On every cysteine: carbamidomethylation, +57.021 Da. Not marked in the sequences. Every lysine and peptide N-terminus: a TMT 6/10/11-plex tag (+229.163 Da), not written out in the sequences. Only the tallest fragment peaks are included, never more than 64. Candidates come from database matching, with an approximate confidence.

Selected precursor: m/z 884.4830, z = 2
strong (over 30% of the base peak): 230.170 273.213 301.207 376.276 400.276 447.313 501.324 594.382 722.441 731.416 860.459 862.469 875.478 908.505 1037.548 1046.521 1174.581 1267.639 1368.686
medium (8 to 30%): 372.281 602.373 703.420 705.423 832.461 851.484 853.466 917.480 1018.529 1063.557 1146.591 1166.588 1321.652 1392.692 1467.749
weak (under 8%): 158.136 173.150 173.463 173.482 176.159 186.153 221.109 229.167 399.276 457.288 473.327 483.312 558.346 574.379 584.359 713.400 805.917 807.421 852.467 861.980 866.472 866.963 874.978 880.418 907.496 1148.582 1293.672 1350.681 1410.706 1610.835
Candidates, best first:
1. AVTTEEGEQFAK - 99%
PTMs: only the fixed ones; Explained intensity: 88%; Cleavages seen: 11 of 11; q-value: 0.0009; Neutral mass: 1766.951 Da; Residues whose order the peaks leave open: none
Peaks accounted for:
376.276,y1
447.313,y2
594.382,y3
722.441,y4
851.484,y5
908.505,y6
1037.548,y7
1166.588,y8
1267.639,y9
1368.686,y10
1467.749,y11
301.207,b1
400.276,b2
501.324,b3
602.373,b4
731.416,b5
860.459,b6
917.480,b7
1046.521,b8
1174.581,b9
1321.652,b10
1392.692,b11
1148.582,y8-H2O
1350.681,y10-H2O
483.312,b3-H2O
584.359,b4-H2O
713.400,b5-H2O
273.213,a1
372.281,a2
473.327,a3
574.379,a4
703.420,a5
832.461,a6
1018.529,a8
1146.591,a9
875.478,p-H2O^2
230.170,tag ion

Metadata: Taxon: Chlamydomonas reinhardtii. Sample details: material: extracellular vesicles from culture medium. The proteins were cleaved with trypsin. Spectra were recorded on Orbitrap Fusion using HCD fragmentation.